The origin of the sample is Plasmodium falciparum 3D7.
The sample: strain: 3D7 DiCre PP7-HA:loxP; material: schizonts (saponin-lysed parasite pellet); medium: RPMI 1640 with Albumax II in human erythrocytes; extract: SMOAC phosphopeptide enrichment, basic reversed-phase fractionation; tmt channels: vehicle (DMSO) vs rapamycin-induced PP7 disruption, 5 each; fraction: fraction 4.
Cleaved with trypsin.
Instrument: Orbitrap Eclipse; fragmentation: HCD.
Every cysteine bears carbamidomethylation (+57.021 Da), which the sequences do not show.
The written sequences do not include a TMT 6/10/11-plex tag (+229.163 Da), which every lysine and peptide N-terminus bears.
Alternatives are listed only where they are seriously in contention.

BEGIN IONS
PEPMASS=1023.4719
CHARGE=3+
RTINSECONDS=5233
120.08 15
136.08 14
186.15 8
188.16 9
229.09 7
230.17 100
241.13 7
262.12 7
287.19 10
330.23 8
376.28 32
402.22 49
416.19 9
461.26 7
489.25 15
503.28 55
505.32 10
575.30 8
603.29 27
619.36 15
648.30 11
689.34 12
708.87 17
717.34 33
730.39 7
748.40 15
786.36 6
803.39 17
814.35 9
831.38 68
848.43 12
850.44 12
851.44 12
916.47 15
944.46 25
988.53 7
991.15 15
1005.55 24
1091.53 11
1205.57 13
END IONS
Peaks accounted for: y1 (376.28) | y2 (505.32) | y3 (619.36) | y4 (748.40) | y6 (1005.55) | y6 2+ (503.28) | b1 (287.19) | b2 (402.22) | b3 (489.25) | b4 (603.29) | b5 (717.34) | b6 (831.38) | b7 (944.46) | b8 (1091.53) | b9 (1205.57) | y4-H2O (730.39) | y6-NH3 (988.53) | y10-H3PO4 2+ (708.87) | b6-NH3 (814.35) | a3 (461.26) | a4 (575.30) | a5 (689.34) | a6 (803.39) | a7 (916.47) | int(NN) (229.09) | int(FN) (262.12) | imm. F (120.08) | imm. Y (136.08) | cleaved tag (230.17)
Top candidate: GDSNNNLFNYADNLS(ph)DTRENEK
Certainty: very likely
Runners-up: GDSNNNLFNY(ph)ADNLSDTRENEK [long shot]
Localization is not certain.
Molecular formula: C119[13C]8H197N34[15N]2O50P | Calculated monoisotopic mass: 3067.3926 Da | Mass error: +0.4 ppm | Bonds covered: 14 of 21 | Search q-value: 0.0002 | Neutral mass: 3067.394 Da